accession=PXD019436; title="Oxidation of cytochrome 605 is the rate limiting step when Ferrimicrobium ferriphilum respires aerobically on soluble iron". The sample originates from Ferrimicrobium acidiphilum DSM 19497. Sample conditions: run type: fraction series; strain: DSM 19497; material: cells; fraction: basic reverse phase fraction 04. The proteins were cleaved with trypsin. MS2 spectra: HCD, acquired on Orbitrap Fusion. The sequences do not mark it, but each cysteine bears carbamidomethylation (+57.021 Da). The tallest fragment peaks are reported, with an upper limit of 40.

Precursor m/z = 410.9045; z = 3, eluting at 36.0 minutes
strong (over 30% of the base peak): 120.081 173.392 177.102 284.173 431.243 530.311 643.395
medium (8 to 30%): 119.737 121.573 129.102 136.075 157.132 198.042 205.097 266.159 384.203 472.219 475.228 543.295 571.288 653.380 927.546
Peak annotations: [(120.081, "immonium F"), (129.102, "a(2)"), (177.102, "int GF-CO"), (205.097, "int GF"), (284.173, "y(2)"), (384.203, "int VFH"), (431.243, "y(3)"), (475.228, "b(5)"), (530.311, "y(4)"), (571.288, "b(6)-NH3"), (643.395, "y(5)"), (927.546, "y(8)")]
What it could be:
* VGFGNIIVFHK - 99%
Calculated mass: 1229.6921 Da; Mass error: -0.3 ppm; Explained intensity: 65%; Bonds covered: 6 of 10; Protein match: Signal peptidase I (sipT, A0A0D8FXK4); Order taken from the database: V1-F3, G4-N5, H10-K11